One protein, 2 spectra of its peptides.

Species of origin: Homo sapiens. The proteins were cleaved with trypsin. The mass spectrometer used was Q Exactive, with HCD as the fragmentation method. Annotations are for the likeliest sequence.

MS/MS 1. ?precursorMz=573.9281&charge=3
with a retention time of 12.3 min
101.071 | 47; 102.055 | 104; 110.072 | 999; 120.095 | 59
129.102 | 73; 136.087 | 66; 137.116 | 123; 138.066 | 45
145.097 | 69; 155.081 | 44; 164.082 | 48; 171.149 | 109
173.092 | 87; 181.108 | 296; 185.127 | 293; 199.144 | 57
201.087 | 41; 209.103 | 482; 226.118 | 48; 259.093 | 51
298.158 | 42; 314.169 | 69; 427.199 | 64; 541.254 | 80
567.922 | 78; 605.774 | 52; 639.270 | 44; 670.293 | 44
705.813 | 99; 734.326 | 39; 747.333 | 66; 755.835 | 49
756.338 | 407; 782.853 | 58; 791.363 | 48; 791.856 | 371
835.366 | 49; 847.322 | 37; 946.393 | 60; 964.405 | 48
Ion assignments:
102.055,imm E
110.072,imm H
145.097,internal AT-CO
155.081,internal AT-H2O
173.092,internal AT
181.108,a2+
185.127,y1+
201.087,internal AE
209.103,b2+
259.093,internal EE
298.158,y4++
427.199,y6++
541.254,y8++
567.922,parent-H2O+++
605.774,y9++
639.270,b6+
670.293,y10++
705.813,y11++
747.333,y12-H2O++
756.338,y12++
782.853,y13-H2O++
791.856,y13++
Best candidate: HATAEEVEEEER[Label:13C(6)15N(4)]DR[Label:13C(6)15N(4)] (prob. 0.99)

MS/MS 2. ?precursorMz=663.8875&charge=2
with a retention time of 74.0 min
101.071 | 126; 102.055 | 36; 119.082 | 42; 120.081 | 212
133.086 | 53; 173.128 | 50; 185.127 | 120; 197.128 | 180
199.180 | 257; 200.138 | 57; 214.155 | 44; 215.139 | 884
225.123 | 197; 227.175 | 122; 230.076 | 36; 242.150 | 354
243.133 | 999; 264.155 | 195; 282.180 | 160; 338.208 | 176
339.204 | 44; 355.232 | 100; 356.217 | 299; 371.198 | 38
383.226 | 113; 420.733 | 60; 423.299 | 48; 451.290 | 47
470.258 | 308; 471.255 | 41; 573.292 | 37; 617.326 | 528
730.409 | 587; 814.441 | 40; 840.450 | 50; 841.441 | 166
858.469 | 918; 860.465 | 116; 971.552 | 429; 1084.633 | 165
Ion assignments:
101.071,imm Q
102.055,a1+
120.081,imm F
185.127,y1+
199.180,internal LL-CO
214.155,internal IQ-CO
215.139,a2+
225.123,b2-H2O+
227.175,internal LL
242.150,internal IQ
243.133,b2+
282.180,y2+
338.208,b3-H2O+
355.232,internal LIQ
356.217,b3+
383.226,y3+
420.733,y7-H2O++
451.290,b4-H2O+
470.258,y4+
617.326,y5+
730.409,y6+
840.450,y7-H2O+
841.441,y7-NH3+
858.469,y7+
971.552,y8+
1084.633,y9+
Best candidate: ELLIQIFSTPR[Label:13C(6)15N(4)] (prob. 0.99)

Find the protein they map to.
Ribosome biogenesis protein BRX1 homolog (BRIX1, Q8TDN6).

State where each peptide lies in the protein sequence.
HATAEEVEEEERDR (33-46), ELLIQIFSTPR (183-193).

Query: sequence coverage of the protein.
Sequence coverage is 7% (25 of 353 residues).